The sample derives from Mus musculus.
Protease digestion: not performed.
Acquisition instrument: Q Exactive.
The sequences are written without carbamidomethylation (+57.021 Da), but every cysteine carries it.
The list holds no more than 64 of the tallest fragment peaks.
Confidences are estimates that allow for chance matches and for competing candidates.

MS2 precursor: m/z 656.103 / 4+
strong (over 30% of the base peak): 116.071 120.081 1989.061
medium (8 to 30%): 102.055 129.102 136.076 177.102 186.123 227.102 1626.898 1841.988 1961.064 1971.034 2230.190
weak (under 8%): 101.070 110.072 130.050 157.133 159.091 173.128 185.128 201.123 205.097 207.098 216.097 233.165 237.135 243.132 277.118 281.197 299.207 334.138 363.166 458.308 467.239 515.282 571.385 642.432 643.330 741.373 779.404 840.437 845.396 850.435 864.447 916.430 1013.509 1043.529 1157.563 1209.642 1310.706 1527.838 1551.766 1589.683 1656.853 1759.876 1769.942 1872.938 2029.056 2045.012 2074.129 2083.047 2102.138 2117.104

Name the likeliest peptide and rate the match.
GKISEQSDAKLKEIVTNFLAGFEP, high

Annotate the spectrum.
116.071 -> y1; 120.081 -> immonium F; 1989.061 -> b18; 2230.190 -> b21; 1971.034 -> b18-18; 227.102 -> y2-18; 102.055 -> immonium E; 1841.988 -> b17; 177.102 -> internal GF-28; 1961.064 -> a18; 186.123 -> b2; 1626.898 -> b15; 2102.138 -> b19; 277.118 -> internal FE; 845.396 -> b8; 1527.838 -> b14; 205.097 -> internal GF; 216.097 -> internal QS; 1209.642 -> y22-18^2; 299.207 -> b3; 363.166 -> internal TNF; 201.123 -> internal IS; 281.197 -> b3-18; 157.133 -> internal LA-28; 643.330 -> b6; 334.138 -> internal GFE; 185.128 -> internal LA; 916.430 -> b9; 101.070 -> immonium Q; 243.132 -> internal EI; 515.282 -> b5; 173.128 -> internal IS-28